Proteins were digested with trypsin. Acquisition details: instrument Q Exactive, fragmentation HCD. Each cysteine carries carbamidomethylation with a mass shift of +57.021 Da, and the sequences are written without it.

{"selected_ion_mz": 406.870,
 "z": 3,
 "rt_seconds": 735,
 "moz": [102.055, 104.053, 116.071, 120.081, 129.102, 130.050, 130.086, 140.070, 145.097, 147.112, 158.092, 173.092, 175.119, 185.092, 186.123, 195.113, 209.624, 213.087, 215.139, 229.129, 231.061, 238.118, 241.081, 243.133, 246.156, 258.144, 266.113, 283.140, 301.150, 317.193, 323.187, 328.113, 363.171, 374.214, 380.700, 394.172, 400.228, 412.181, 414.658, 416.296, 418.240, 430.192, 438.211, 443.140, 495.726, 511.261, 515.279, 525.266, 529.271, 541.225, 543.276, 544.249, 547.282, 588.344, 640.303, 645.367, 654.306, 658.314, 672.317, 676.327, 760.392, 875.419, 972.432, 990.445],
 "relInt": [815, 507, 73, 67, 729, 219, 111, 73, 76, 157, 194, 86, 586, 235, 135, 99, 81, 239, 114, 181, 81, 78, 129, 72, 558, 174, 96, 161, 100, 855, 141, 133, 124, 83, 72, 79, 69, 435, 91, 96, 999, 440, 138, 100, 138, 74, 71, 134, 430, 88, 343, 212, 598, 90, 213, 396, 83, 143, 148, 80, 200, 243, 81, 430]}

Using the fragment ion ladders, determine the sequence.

Converting the precursor at m/z 406.870 (3+) to neutral mass gives 1217.588 Da.

The y series goes from the C-terminus, and its starting value is water plus a proton (19.018):
y1 175.119: +156.101 = R
y2 246.156: +71.037 = A
y3 317.193: +71.037 = A
y4 418.240: +101.047 = T
y5 547.282: +129.042 = E
y6 676.327: +129.045 = E
From the last y ion up to MH+: 542.27 = a gap (residues unknown)

The b-ion series, read from the N-terminus, with a start of 1.007 (one proton):
b? 301.150: +300.143 = a gap (residues unknown)
b? 430.192: +129.042 = E
b? 543.276: +113.084 = L/I
b? 672.317: +129.041 = E

So far the sequence reads <gap 300.143>ELEETAAR, with masses in place of the unread parts. L stands for leucine or isoleucine, which have the same mass.

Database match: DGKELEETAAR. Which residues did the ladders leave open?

DGK accounts for the 300.143 gap (calc. 300.143).
Total: 1217.589 Da calculated, 1217.588 Da from the precursor.

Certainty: 0.99
Fragment assignments:
y4: 418.240
y3: 317.193
Imm-E: 102.055
y5: 547.282
y1: 175.119
y2: 246.156
b4: 430.192
b4-H2O: 412.181
y5-H2O: 529.271
b5: 543.276
y1-NH3: 158.092
y2-NH3: 229.129
internal KE: 258.144
b3-H2O: 283.140
b6: 672.317
y6-H2O: 658.314
internal GK: 186.123
b5-H2O: 525.266
internal EL-CO: 215.139
b3: 301.150
internal TA: 173.092
b6-H2O: 654.306
y4²⁺: 209.624
y6: 676.327
internal TA-CO: 145.097
internal EL: 243.133
a5: 515.279
y4-H2O: 400.228